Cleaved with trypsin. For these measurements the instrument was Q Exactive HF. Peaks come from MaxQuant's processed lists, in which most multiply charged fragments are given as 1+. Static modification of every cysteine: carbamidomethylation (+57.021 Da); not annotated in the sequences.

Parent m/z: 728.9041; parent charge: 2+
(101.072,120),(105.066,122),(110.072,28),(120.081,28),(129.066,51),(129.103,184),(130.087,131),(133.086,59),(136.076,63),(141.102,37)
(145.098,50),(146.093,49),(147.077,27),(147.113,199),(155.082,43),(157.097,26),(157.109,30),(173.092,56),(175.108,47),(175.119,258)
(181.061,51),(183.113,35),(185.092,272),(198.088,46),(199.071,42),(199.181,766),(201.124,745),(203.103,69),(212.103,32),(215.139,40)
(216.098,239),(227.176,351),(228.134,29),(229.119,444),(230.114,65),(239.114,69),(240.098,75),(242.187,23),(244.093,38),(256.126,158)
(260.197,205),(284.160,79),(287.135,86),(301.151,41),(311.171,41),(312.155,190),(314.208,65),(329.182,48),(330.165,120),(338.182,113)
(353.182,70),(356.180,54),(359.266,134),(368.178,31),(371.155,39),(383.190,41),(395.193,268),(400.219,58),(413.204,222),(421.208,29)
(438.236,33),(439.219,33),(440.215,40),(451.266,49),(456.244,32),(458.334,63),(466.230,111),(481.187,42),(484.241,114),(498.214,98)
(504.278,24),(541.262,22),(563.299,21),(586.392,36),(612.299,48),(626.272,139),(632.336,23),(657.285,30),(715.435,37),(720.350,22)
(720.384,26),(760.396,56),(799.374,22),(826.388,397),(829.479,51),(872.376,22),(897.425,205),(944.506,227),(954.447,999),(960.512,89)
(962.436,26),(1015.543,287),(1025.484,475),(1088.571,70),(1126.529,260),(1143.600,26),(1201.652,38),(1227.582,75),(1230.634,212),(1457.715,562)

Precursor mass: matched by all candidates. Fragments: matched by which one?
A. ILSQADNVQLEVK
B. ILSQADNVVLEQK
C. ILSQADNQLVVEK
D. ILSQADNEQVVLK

Final answer: D, ILSQADNEQVVLK. Matches (b and y ions) = 9 for A, 9 for B, 9 for C and 13 for D.

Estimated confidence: firm
Matched peaks:
a2+	199.181
b2+	227.176
y9+	1015.543
y8+	944.506
y11+	1230.634
y2+	260.197
y1+	147.113
y1-H2O+	129.103
y3+	359.266
y1-NH3+	130.087
imm. Q	101.072
int SQA	287.135
b3+	314.208
y4+	458.334
int LSQA	400.219
y7+	829.479
int LSQ	329.182
int LSQ-H2O	311.171
y6+	715.435
y5+	586.392
int EQVV	456.244
y10+	1143.600
y2-H2O+	242.187
y10-H2O++	563.299